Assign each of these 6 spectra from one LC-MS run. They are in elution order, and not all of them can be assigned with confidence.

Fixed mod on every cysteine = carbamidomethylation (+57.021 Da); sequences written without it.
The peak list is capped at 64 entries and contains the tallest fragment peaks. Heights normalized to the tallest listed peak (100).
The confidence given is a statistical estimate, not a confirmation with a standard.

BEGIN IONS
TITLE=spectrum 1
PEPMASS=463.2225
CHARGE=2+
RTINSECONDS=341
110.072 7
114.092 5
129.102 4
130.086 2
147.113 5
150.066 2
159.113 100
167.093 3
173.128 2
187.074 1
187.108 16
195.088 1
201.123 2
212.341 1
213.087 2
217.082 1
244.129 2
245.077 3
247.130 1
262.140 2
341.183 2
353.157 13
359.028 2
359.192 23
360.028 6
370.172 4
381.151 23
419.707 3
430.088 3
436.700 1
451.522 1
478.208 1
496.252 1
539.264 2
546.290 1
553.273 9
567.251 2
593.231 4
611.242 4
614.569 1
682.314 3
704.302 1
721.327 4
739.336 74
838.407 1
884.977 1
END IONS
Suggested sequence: SVGEGHPDK
Confidence: 99%
Competing matches: none
Annotation: 147.11 (y1+) | 262.14 (y2+) | 359.19 (y3+) | 496.25 (y4+) | 553.27 (y5+) | 682.31 (y6+) | 739.34 (y7+) | 370.17 (y7++) | 838.41 (y8+) | 419.71 (y8++) | 187.11 (b2+) | 244.13 (b3+) | 567.25 (b6+) | 129.10 (y1-H2O+) | 130.09 (y1-NH3+) | 341.18 (y3-H2O+) | 721.33 (y7-H2O+) | 159.11 (a2+) | 167.09 (GH-CO internal) | 195.09 (GH internal) | 213.09 (PD internal) | 381.15 (GEGH internal) | 110.07 (imm. H)

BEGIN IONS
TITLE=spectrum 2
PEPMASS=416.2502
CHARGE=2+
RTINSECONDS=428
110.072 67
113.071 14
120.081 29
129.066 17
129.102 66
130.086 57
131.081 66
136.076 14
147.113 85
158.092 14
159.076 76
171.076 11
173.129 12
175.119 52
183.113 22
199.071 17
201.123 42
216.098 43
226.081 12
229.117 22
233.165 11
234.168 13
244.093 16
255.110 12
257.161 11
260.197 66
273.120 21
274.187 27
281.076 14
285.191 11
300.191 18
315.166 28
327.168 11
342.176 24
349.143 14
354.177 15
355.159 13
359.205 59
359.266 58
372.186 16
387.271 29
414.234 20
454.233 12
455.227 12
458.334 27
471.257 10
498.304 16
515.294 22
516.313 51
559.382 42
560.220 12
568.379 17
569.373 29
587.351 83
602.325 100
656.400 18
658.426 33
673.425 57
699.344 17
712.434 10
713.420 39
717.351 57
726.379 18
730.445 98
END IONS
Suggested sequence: TGNTVVLK
Confidence: 99%
Competing matches: none
Annotation: 147.11 (y1+) | 260.20 (y2+) | 359.27 (y3+) | 458.33 (y4+) | 559.38 (y5+) | 673.43 (y6+) | 730.45 (y7+) | 159.08 (b2+) | 273.12 (b3+) | 129.10 (y1-H2O+) | 130.09 (y1-NH3+) | 656.40 (y6-NH3+) | 712.43 (y7-H2O+) | 713.42 (y7-NH3+) | 255.11 (b3-H2O+) | 455.23 (b5-H2O+) | 131.08 (a2+) | 300.19 (TVV internal) | 315.17 (NTV internal) | 372.19 (GNTV internal) | 414.23 (NTVV internal)

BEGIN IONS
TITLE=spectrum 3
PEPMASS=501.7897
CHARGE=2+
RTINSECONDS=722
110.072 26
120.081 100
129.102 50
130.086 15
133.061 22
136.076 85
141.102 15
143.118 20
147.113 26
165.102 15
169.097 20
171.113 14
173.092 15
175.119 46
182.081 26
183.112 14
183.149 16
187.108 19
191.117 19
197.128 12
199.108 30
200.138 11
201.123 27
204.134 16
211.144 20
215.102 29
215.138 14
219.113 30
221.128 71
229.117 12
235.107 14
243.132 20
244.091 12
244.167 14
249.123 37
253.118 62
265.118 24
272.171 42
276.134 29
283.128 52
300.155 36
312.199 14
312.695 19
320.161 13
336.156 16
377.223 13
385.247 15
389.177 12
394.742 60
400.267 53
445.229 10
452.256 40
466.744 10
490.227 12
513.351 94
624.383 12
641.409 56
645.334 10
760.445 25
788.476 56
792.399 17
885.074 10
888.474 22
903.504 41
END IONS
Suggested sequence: VDFQIKPR
Confidence: 99%
Competing matches: none
Annotation: 175.12 (y1+) | 272.17 (y2+) | 400.27 (y3+) | 513.35 (y4+) | 641.41 (y5+) | 788.48 (y6+) | 394.74 (y6++) | 903.50 (y7+) | 452.26 (y7++) | 215.10 (b2+) | 490.23 (b4+) | 624.38 (y5-NH3+) | 312.70 (y5-NH3++) | 187.11 (a2+) | 120.08 (imm. F)

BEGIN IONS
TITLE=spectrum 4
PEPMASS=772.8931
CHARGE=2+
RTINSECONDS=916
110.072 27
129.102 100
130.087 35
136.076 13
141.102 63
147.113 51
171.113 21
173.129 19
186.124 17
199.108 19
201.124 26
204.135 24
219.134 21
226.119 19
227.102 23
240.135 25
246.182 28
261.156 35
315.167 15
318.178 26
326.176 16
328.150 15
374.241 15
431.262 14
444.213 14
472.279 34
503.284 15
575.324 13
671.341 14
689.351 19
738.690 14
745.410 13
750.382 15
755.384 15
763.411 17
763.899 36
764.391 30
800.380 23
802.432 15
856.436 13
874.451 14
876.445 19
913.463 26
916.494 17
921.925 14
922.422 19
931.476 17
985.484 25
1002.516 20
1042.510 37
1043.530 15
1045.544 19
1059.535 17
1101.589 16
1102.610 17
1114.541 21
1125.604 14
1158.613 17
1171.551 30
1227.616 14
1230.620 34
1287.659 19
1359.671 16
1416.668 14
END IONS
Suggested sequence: VKEEGQELEELNK
Confidence: 70%
Competing matches: KVEEGQELEELNK (prob. 5%)
Annotation for the leading candidate: 147.11 (y1+) | 261.16 (y2+) | 374.24 (y3+) | 503.28 (y4+) | 745.41 (y6+) | 874.45 (y7+) | 1002.52 (y8+) | 1059.54 (y9+) | 671.34 (b6+) | 800.38 (b7+) | 913.46 (b8+) | 1042.51 (b9+) | 1171.55 (b10+) | 129.10 (y1-H2O+) | 130.09 (y1-NH3+) | 856.44 (y7-H2O+) | 985.48 (y8-NH3+) | 444.21 (KEEG internal)

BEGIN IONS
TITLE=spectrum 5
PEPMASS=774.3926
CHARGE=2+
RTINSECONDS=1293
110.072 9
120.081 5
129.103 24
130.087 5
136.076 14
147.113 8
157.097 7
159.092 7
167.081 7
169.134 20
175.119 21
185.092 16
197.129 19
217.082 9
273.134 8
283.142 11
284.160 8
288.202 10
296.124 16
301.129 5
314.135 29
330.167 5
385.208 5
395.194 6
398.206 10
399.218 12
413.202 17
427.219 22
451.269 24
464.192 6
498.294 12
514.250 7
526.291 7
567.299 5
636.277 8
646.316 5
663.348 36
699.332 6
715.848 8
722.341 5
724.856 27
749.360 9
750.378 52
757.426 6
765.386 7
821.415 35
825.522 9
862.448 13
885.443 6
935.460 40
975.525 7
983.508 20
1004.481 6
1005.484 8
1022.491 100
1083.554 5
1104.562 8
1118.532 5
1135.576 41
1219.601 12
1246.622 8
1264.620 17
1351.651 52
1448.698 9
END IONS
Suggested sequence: VPSELSNASPDYIR
Confidence: 90%
Competing matches: none
Annotation: 175.12 (y1+) | 288.20 (y2+) | 451.27 (y3+) | 663.35 (y5+) | 750.38 (y6+) | 821.42 (y7+) | 935.46 (y8+) | 1022.49 (y9+) | 1135.58 (y10+) | 1264.62 (y11+) | 1351.65 (y12+) | 1448.70 (y13+) | 724.86 (y13++) | 197.13 (b2+) | 284.16 (b3+) | 413.20 (b4+) | 526.29 (b5+) | 646.32 (y5-NH3+) | 1004.48 (y9-H2O+) | 715.85 (y13-H2O++) | 395.19 (b4-H2O+) | 169.13 (a2+) | 385.21 (a4+) | 498.29 (a5+) | 765.39 (p-H2O++) | 157.10 (PS-CO internal) | 167.08 (PS-H2O internal) | 185.09 (PS internal) | 217.08 (SE internal) | 296.12 (PSE-H2O internal) | 314.14 (PSE internal) | 330.17 (SEL internal) | 427.22 (PSEL internal) | 514.25 (PSELS internal) | 136.08 (imm. Y)

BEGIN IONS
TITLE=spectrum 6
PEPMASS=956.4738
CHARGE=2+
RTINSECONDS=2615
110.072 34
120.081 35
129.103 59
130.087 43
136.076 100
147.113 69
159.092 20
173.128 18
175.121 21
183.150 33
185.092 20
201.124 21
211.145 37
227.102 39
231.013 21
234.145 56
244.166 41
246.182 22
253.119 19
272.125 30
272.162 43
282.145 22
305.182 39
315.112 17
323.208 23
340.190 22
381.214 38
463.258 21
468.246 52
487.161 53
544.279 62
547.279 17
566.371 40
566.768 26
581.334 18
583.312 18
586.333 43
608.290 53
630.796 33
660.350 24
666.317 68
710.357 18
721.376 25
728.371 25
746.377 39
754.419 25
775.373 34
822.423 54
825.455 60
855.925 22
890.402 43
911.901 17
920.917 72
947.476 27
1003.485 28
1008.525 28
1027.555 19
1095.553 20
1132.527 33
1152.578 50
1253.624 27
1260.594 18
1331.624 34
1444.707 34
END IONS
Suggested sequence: REQFVDDLEQALYASK
Confidence: 99%
Competing matches: none
Annotation: 147.11 (y1+) | 234.15 (y2+) | 305.18 (y3+) | 468.25 (y4+) | 581.33 (y5+) | 660.35 (b5+) | 775.37 (b6+) | 890.40 (b7+) | 1003.49 (b8+) | 1132.53 (b9+) | 566.77 (b9++) | 1260.59 (b10+) | 630.80 (b10++) | 1331.62 (b11+) | 666.32 (b11++) | 1444.71 (b12+) | 129.10 (y1-H2O+) | 130.09 (y1-NH3+) | 947.48 (p-H2O++) | 120.08 (imm. F) | 136.08 (imm. Y)

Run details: The sample analysed here came from Saccharomyces cerevisiae. The study asks how glucose availability, via the Ras-cAMP-PKA pathway, regulates histone H3K4 trimethylation through phosphorylation of the demethylase Jhd2 by the PKA subunit Tpk2. Affinity purification-mass spectrometry of tagged Jhd2 and Tpk2 from yeast was used to find interacting proteins and to map Jhd2 phosphorylation sites (S321, S340). Yeast grown in YPD to OD600 1.0; bead-beater lysis; anti-FLAG or IgG bead pull-down of tagged bait; on-bead reduction, alkylation, trypsin digestion; C18 desalting; nanoLC (PepMap C18, 70 min gradient) on Q Exactive HF, DDA; Proteome Discoverer search with phosphosites. The enzyme used for digestion was trypsin. Setup: Q Exactive HF, HCD.